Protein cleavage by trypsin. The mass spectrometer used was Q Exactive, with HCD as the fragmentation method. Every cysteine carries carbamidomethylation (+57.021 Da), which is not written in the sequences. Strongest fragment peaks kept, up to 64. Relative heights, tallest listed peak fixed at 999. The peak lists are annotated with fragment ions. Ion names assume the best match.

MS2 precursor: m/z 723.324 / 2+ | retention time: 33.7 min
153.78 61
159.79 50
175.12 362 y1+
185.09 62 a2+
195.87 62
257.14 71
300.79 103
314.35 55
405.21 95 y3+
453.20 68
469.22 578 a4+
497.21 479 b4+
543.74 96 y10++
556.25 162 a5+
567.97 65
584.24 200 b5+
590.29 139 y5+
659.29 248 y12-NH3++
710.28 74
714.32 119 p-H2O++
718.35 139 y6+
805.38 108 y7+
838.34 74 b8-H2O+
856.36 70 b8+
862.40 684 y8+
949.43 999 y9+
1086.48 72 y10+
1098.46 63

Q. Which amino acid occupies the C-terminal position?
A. R = arginine.

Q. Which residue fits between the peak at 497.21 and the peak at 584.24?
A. A residue mass of 87.03, that of serine (S), matches the observed gap of 87.03.

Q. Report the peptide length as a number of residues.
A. Residue count: 13.

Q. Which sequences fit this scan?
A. [Gln->pyro-Glu]-QTFHSGSQGQTER
P(correct): 99%